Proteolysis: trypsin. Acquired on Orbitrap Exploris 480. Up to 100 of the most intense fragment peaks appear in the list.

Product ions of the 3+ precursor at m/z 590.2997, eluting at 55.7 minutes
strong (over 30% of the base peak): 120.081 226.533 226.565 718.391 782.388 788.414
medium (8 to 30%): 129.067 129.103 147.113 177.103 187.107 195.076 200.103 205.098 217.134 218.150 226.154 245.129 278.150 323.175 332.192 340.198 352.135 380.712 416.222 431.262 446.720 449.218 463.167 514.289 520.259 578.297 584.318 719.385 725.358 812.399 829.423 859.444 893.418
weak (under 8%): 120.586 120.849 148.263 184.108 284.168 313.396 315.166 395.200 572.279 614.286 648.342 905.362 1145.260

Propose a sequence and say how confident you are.
NPKPFFGAQGFM(ox)VNAK
Probability: 0.99

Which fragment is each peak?
120.081 -> imm F | 782.388 -> y(7) | 718.391 -> y(7)-CH4SO | 788.414 -> b(7) | 578.297 -> y(5) | 332.192 -> y(3) | 893.418 -> y(8)-NH3 | 129.103 -> y(1)-H2O | 859.444 -> b(8) | 177.103 -> int FG-CO | 431.262 -> y(4) | 147.113 -> y(1) | 245.129 -> int PF | 725.358 -> y(6) | 195.076 -> b(2)-NH3 | 217.134 -> int PF-CO | 129.067 -> int GA | 218.150 -> y(2) | 584.318 -> b(5) | 323.175 -> b(3)-NH3 | 226.154 -> int PK | 340.198 -> b(3) | 205.098 -> int FG | 520.259 -> int PFFGA | 352.135 -> int GFM(ox) | 200.103 -> int AQ | 449.218 -> int PFFG | 184.108 -> a(2) | 315.166 -> y(3)-NH3

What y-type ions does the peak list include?
y1, y2, y3, y4, y5, y6 and y7.